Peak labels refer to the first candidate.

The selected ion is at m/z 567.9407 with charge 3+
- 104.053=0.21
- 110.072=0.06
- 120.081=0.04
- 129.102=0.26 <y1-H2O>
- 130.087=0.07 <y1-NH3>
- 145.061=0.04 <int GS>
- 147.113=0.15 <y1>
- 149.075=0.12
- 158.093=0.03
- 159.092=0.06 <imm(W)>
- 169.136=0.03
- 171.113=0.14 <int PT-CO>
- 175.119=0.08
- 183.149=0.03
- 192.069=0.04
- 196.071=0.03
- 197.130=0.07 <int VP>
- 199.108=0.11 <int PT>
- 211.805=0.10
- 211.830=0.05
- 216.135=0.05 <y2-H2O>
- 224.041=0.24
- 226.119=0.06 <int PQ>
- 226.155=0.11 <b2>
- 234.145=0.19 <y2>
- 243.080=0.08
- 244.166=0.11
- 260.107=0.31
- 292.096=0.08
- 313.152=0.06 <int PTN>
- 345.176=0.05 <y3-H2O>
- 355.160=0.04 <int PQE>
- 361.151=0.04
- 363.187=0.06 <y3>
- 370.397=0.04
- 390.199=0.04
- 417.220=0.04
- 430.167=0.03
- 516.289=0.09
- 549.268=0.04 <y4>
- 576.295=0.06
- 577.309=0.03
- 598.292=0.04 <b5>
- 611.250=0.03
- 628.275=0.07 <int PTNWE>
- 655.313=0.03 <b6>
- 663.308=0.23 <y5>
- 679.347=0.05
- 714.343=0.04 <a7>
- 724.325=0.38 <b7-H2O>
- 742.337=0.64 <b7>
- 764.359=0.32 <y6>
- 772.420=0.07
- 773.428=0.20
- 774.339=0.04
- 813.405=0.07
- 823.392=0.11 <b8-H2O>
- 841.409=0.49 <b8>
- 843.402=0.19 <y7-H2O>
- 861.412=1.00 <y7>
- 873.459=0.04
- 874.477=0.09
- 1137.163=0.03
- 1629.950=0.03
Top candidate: KPQEN[Deamidated]GSVPTNWESK
Est. probability: 0.95
Other candidates: KPQ[Deamidated]ENGSVPTNWESK (0.05)
Too few site-determining ions to place the modification firmly.
Precursor error: -0.2 ppm | Bond coverage: 11 of 14 | Protein match: Trehalose-6-phosphate hydrolase (treA, P39795) | Position in protein: 133-147 | Residues the ladder does not order: K1-P2, Q3-N5

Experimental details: Sample species: Bacillus subtilis subsp. subtilis str. 168. Sample details: strain: 168. For digestion, trypsin was used. The mass spectrometer was Q Exactive.